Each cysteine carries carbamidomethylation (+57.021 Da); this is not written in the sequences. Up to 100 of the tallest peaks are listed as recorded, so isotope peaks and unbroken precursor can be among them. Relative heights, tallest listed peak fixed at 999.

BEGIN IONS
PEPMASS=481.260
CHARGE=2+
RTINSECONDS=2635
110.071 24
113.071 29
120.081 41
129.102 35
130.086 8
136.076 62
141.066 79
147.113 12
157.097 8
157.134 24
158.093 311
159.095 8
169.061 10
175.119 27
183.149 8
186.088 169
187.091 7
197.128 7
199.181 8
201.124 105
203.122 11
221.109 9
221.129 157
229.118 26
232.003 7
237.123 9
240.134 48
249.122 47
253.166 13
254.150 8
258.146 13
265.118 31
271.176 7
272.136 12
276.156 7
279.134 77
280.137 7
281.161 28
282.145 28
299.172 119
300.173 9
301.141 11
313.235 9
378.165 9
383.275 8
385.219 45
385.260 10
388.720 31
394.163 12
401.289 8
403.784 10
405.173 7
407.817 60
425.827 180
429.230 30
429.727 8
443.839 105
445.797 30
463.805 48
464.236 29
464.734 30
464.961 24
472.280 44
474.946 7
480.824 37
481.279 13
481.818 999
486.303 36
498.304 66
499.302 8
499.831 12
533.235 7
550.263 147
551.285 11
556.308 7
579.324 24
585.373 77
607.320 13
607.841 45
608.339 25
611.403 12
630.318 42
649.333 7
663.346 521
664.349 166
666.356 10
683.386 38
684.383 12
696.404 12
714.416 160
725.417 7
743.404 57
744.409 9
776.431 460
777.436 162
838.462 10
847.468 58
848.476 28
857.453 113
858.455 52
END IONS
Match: NALLRDPY - 0.99
Mods: none; Calculated monoisotopic mass: 960.5029 Da; Bonds covered: 6 of 7; Neutral mass: 960.505 Da; Residues the ladder does not order: P7-Y8
Fragment annotation: 663.35 = y5, 776.43 = y6, 158.09 = a2, 186.09 = b2, 664.35 = y5 13C, 777.44 = y6 13C, 550.26 = y4, 299.17 = b3, 279.13 = y2, 498.30 = internal-LLRD, 136.08 = imm Y, 847.47 = y7, 385.22 = internal-LRD, 683.39 = b6, 388.72 = y6^2+, 848.48 = y7 13C, 282.15 = b3-17, 281.16 = b3-18, 272.14 = internal-RD, 394.16 = y3, 666.36 = b6-17, 169.06 = b2-17, 300.17 = b3 13C, 159.10 = a2 13C, 383.28 = internal-LLR, 533.24 = y4-17, 187.09 = b2 13C, 271.18 = a3, 280.14 = y2 13C

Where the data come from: The sample comes from Homo sapiens. Fragmented using HCD.